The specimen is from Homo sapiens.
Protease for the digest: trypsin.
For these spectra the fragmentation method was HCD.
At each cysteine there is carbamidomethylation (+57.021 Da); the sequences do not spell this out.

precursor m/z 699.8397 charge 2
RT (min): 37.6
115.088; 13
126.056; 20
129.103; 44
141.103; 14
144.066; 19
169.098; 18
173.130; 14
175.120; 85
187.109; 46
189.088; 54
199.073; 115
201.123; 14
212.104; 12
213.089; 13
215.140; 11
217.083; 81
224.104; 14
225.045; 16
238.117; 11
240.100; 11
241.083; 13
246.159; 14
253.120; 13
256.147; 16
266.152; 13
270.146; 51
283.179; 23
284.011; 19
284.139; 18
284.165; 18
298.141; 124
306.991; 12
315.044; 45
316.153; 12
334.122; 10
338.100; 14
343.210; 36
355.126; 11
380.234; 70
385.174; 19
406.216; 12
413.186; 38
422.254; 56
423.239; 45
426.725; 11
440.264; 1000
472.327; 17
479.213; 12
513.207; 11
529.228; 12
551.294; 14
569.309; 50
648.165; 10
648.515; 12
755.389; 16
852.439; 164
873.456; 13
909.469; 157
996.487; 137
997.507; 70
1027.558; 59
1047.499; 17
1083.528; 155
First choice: N(deam)TVSSGPWEPPAR - 0.99
PTMs: deamidation on N1
Mass error: +5.2 ppm
Explained intensity: 78%
Neutral mass: 1397.665 Da
Stretches of unproven order: N1-T2
Fragment matches:
ion	m/z
y1	175.120
y2	246.159
y3	343.210
y4	440.264
y5	569.309
y6	755.389
y7	852.439
y7^2+	426.725
y8	909.469
y9	996.487
y10	1083.528
b2	217.083
b3	316.153
y4-H2O	422.254
y4-NH3	423.239
y5-H2O	551.294
b2-H2O	199.073
b3-H2O	298.141
b4-H2O	385.174
b6-H2O	529.228
a2	189.088
internal-PA-CO	141.103
internal-PA	169.098
internal-TV-CO	173.130
internal-VS	187.109
internal-TV	201.123
internal-PW-CO	256.147
internal-PPA	266.152
internal-PW	284.139
internal-PWE	413.186